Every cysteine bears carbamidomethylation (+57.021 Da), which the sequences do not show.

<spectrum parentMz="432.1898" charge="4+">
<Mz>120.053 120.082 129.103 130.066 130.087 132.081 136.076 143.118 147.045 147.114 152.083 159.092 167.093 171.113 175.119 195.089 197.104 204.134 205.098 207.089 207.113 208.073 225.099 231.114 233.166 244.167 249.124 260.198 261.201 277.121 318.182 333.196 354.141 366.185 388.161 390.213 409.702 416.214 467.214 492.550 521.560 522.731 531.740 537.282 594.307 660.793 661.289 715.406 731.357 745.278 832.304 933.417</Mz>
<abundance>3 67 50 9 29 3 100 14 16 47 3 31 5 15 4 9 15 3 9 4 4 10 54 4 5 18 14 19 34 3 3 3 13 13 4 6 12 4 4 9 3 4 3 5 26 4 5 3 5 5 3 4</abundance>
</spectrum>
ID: YSHEFEDSHGFGWK
Certainty: very high
Mods: none; Precursor mass error: +4.7 ppm; Bonds covered: 12 of 13; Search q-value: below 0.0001; Precursor neutral mass: 1724.730 Da
Matched peaks:
- 136.076: immonium Y
- 120.082: immonium F
- 225.099: int. SH
- 129.103: y1-H2O
- 147.114: y1
- 159.092: immonium W
- 130.087: y1-NH3
- 594.307: y5
- 197.104: int. SH-CO
- 249.124: int. EF-CO
- 366.185: y6++
- 354.141: int. SHE
- 409.702: y7++
- 492.550: y12+++
- 195.089: int. HG
- 205.098: int. GF
- 390.213: y3
- 731.357: y6
- 537.282: y4
- 661.289: y11-H2O++ 13C
- 167.093: int. HG-CO
- 522.731: y9-H2O++
- 207.089: int. SH-H2O
- 388.161: b3
- 660.793: y11-H2O++
- 467.214: y8++
- 933.417: y8
- 333.196: y2
- 521.560: y13+++
- 531.740: y9++
- 277.121: int. EF

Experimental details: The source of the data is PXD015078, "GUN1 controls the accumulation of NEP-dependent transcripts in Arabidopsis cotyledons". The sample material stems from Arabidopsis thaliana. Sample details: strain: Col-0; genotype: wild type; material: seedlings (cotyledons); treatment: none (no lincomycin); time: 6 days after sowing; extract: soluble protein fraction. The enzyme used for digestion was trypsin. The data come from Q Exactive.